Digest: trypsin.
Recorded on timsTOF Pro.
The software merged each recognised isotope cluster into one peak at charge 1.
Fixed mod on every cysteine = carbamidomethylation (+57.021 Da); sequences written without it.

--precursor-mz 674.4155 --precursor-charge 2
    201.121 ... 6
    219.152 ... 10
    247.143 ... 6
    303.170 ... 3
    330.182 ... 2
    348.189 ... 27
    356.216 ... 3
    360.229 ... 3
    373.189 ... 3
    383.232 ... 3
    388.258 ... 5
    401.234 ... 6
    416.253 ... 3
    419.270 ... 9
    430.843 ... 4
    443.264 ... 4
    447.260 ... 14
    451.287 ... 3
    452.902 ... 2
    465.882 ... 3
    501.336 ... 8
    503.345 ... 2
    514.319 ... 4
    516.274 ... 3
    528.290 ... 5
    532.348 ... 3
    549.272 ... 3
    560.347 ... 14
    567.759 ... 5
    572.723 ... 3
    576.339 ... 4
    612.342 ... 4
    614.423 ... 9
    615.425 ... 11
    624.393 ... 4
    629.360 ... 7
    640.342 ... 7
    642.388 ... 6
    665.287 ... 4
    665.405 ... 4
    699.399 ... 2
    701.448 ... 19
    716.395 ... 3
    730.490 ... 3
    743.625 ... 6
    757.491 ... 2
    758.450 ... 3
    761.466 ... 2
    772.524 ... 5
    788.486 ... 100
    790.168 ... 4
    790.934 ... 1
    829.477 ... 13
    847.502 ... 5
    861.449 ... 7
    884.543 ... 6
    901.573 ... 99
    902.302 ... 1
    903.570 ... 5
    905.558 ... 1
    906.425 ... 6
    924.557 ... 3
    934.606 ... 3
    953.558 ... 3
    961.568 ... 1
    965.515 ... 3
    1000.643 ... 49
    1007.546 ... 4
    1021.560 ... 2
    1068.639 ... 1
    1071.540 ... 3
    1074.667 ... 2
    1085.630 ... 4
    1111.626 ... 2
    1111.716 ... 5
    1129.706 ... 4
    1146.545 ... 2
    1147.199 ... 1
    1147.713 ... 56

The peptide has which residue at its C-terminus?
That is lysine (K).

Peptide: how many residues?
The peptide has 12 residues.

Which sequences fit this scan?
TVFVLSSILLQK
P(correct): 0.99

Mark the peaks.
* 388.26 = y3
* 501.34 = y4
* 614.42 = y5
* 701.45 = y6
* 788.49 = y7
* 901.57 = y8
* 451.29 = y8++
* 1000.64 = y9
* 1147.71 = y10
* 201.12 = b2
* 348.19 = b3
* 447.26 = b4
* 560.35 = b5
* 847.50 = b8
* 884.54 = y8-NH3
* 1129.71 = y10-H2O
* 330.18 = b3-H2O
* 629.36 = b6-H2O
* 716.40 = b7-H2O
* 829.48 = b8-H2O
* 532.35 = a5
* 665.41 = precursor-H2O++
* 247.14 = int. VF
* 360.23 = int. FVL

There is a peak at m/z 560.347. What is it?
Ion: b5. m/z: 560.347. Corresponds to the first 5 residues (TVFVL), charge 1+.

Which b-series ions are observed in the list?
b2, b3, b4, b5 and b8.

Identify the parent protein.
Peroxisomal ATPase PEX1 (Pex1, Q5BL07), residues 515 to 526.

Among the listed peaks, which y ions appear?
y3, y4, y5, y6, y7, y8, y9 and y10.